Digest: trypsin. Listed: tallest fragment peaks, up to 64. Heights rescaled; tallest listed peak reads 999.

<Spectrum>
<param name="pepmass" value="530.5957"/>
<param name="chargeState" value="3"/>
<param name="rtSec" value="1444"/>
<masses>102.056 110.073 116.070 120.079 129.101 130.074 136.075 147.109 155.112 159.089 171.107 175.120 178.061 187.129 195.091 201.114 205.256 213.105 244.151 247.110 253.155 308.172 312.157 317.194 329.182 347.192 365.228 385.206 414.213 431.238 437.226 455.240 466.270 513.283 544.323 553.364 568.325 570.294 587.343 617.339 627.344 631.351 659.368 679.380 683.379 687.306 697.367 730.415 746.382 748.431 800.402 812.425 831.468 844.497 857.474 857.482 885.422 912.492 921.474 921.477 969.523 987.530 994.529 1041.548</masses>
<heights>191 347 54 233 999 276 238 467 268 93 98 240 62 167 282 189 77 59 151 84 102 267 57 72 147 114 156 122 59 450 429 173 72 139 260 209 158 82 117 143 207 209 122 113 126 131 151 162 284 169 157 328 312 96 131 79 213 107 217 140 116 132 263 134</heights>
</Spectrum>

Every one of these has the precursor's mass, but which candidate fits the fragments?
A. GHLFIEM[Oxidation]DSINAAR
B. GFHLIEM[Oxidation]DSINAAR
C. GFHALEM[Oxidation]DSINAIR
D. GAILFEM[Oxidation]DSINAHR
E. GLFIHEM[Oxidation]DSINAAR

Option: A; peptide: GHLFIEM[Oxidation]DSINAAR.

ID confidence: 99%
Assignments: 175.120 y1, 317.194 y3, 431.238 y4, 544.323 y5, 631.351 y6, 746.382 y7, 195.091 b2, 308.172 b3, 455.240 b4, 568.325 b5, 697.367 b6, 414.213 y4-NH3, 437.226 b4-H2O, 102.056 imm. E, 110.073 imm. H, 120.079 imm. F